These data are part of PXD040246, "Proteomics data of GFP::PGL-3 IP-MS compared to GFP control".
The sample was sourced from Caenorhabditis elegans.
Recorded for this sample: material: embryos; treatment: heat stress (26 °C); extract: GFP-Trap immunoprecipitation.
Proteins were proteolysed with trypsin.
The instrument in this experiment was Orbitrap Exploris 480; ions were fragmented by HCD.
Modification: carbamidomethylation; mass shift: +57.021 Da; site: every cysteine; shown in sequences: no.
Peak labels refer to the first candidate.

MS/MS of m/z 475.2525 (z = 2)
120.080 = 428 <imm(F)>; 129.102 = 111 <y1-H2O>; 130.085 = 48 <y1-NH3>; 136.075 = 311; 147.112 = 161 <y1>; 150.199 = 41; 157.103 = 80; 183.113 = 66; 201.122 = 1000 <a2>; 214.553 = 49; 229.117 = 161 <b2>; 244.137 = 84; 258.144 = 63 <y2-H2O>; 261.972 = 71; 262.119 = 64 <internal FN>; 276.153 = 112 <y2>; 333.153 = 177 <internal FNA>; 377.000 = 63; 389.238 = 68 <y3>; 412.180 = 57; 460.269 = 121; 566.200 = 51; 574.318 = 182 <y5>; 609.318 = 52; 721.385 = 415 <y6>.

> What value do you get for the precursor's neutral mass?
By the relation M = (m/z − 1.00728) × 2, M is 948.490 Da.

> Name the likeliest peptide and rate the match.
DLFNAIEK (confident)

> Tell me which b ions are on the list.
b2.

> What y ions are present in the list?
y1, y2, y3, y5 and y6.

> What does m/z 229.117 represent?
The ion at m/z 229.117 is b2, corresponding to the first 2 residues (DL), charge 1+.

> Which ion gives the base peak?
m/z 201.122 is due to a2, that is, the first 2 residues (DL), charge 1+, minus CO.